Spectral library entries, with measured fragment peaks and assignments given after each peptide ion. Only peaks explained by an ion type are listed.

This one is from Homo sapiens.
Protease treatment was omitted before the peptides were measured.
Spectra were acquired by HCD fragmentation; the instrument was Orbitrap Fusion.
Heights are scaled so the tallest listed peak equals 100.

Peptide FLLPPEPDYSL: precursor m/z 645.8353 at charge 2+
120.081	54	immonium F
132.102	58	y1
136.076	50	immonium Y
195.113	13	PP internal
201.123	13	y2-H2O
213.087	36	PD internal
219.134	70	y2
227.103	26	PE internal
233.165	78	a2
251.103	16	YS internal
261.160	100	b2
324.156	63	PPE internal
374.244	55	b3
376.150	16	PDY internal
382.198	11	y3
463.181	10	PDYS internal
536.236	38	PPEPD internal
594.277	62	y5
697.392	29	b6
917.425	76	y8
Conf.: 99%

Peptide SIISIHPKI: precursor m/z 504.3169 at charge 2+
84.081	3	immonium K-NH3
86.096	52	immonium L/I
110.071	33	immonium H
132.102	2	y1
173.129	100	a2
201.124	33	b2
223.156	2	IH-CO internal
226.155	13	PK internal
235.119	6	HP internal
251.151	2	IH internal
260.197	6	y2
314.208	4	b3
320.172	6	SIH-H2O internal
338.183	11	SIH internal
357.250	20	y3
383.230	2	b4-H2O
401.241	2	b4
404.259	12	y7²⁺
438.769	1	b8²⁺
451.267	14	ISIH internal
476.299	7	y4-H2O
494.310	6	y4
607.394	4	y5
651.383	4	b6
676.415	4	y6-H2O
694.425	32	y6
789.499	1	y7-H2O
807.509	51	y7
Conf.: 99%

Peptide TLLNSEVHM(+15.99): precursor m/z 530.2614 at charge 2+
84.044	2	immonium E-H2O
86.096	25	immonium L/I
110.071	19	immonium H
166.053	4	y1
187.144	100	a2
202.082	3	NS internal
215.139	48	b2
228.134	5	LN internal
237.135	5	VH internal
239.114	14	y2-CH4SO
285.102	3	y2-H2O
303.112	23	y2
328.223	8	b3
331.125	3	NSE internal
338.182	2	y3-CH4SO
402.181	8	y3
423.195	9	y7²⁺
430.193	2	NSEV internal
442.266	3	b4
453.209	2	SEVH internal
521.256	6	parent-H2O²⁺
521.750	7	parent-NH3²⁺
554.257	3	y5-CH4SO
618.255	15	y5
668.300	6	y6-CH4SO
715.273	4	y6-NH3
732.298	34	y6
781.384	12	y7-CH4SO
827.372	2	y7-H2O
828.357	4	y7-NH3
845.382	61	y7
Conf.: 99%

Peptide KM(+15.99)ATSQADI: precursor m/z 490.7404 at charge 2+
84.044	34	immonium Q-NH3
84.080	46	immonium K-NH3
86.096	100	immonium L/I
88.039	15	immonium D
101.071	12	immonium Q
132.102	79	y1
187.071	12	AD internal
212.139	7	b2-CH4SO
216.098	9	SQ internal
219.079	8	M(+15.99)A internal
247.129	68	y2
276.138	7	b2
318.165	9	y3
323.155	10	b6-H2O²⁺
332.160	9	b6²⁺
347.174	7	b3
367.678	7	b7²⁺
425.193	67	b8²⁺
448.222	16	b4
481.735	16	parent-H2O²⁺
517.244	14	b5-H2O
535.256	13	b5
599.313	9	b6-CH4SO
663.313	46	b6
670.350	6	b7-CH4SO
734.350	64	b7
785.378	20	b8-CH4SO
849.376	91	b8
Conf.: 99%